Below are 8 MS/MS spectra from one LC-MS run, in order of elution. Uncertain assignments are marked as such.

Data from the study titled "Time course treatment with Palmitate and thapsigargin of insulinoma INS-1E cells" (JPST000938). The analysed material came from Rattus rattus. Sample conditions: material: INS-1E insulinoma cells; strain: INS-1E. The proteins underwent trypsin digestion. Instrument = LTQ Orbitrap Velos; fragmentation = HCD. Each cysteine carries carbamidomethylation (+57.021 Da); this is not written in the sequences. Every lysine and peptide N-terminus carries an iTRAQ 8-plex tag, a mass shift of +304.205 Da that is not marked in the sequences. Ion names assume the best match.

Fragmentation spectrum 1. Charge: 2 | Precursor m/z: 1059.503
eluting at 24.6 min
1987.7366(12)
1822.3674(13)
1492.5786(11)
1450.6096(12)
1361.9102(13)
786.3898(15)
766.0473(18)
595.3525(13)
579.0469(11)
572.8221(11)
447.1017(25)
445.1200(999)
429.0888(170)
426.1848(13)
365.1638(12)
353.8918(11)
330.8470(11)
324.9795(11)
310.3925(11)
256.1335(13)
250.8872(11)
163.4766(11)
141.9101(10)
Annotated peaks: nothing assigned
Candidate: unidentified
Precursor neutral mass: 2116.991 Da

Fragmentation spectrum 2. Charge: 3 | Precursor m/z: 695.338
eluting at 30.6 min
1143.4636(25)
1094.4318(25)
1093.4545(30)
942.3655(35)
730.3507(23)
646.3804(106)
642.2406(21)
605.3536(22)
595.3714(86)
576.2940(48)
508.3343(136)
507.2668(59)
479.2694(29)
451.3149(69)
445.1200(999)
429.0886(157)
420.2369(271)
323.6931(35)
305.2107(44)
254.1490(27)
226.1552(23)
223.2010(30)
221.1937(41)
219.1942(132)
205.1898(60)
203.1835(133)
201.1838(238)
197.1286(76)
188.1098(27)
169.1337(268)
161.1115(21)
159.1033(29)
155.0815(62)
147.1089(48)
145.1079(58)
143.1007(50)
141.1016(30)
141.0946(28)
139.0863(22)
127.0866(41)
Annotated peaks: nothing assigned
Candidate: no reliable match
Precursor neutral mass: 2082.992 Da

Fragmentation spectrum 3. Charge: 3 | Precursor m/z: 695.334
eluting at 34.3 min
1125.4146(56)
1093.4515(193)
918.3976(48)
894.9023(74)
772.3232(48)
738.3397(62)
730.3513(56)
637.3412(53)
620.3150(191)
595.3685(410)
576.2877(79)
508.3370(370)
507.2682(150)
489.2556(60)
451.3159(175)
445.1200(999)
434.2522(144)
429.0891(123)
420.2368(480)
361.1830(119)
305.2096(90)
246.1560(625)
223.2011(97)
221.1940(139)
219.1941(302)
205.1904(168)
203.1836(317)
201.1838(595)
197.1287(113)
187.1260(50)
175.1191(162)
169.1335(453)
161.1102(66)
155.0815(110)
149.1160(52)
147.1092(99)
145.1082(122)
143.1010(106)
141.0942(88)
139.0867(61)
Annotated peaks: nothing assigned
Candidate: unknown
Precursor neutral mass: 2082.980 Da

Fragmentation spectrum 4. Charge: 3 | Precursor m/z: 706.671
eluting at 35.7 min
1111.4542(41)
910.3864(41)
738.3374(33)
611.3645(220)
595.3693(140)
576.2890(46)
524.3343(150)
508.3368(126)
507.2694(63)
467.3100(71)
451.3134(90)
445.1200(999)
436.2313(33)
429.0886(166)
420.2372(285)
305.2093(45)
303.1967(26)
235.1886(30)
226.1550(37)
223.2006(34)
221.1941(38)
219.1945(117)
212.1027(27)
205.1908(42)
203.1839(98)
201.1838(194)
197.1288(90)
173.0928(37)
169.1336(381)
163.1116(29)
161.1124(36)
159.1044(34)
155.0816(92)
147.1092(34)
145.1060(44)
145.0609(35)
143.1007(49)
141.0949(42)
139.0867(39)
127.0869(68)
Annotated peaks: nothing assigned
Candidate: no peptide assigned
Precursor neutral mass: 2116.991 Da

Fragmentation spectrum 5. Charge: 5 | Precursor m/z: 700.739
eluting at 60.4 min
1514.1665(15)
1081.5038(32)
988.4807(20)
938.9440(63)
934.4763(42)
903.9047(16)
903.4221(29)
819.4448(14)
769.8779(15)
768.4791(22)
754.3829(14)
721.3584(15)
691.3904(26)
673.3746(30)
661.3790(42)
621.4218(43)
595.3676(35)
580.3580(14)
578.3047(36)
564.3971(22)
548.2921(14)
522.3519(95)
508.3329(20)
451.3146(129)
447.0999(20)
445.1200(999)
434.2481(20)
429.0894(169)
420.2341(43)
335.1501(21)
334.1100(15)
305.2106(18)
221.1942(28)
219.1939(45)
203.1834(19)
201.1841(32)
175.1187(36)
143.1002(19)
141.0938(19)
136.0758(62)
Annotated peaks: nothing assigned
Candidate: no peptide assigned
Precursor neutral mass: 3498.659 Da

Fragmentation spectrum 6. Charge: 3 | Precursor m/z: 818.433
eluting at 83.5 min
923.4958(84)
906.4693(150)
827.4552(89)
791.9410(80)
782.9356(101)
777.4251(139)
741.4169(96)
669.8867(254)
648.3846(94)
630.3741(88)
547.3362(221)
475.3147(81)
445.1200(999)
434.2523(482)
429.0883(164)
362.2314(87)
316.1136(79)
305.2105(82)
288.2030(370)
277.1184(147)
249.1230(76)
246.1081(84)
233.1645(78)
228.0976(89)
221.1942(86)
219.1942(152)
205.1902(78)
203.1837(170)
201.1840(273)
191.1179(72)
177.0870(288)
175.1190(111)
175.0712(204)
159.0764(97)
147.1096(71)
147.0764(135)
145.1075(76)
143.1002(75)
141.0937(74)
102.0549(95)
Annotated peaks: nothing assigned
Candidate: none found
Precursor neutral mass: 2452.277 Da

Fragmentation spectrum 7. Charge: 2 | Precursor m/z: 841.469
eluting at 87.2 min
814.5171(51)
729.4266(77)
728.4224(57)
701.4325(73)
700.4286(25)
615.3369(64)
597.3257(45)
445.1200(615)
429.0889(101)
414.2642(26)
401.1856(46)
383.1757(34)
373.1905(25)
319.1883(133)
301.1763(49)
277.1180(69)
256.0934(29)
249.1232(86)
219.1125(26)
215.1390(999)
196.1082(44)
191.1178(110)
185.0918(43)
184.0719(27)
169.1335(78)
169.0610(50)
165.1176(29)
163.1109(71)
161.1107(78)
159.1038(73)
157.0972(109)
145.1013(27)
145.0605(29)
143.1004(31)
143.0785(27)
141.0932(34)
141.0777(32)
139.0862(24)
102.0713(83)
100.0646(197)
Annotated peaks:
729.4266  b5
701.4325  a5
Candidate: GPRGGGIRMPSHR (low)
Precursor neutral mass: 1680.923 Da

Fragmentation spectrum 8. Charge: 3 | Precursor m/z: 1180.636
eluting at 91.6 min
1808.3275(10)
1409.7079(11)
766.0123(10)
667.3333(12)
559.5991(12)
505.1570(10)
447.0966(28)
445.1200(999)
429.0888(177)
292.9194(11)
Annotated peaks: nothing assigned
Candidate: none found
Precursor neutral mass: 3538.886 Da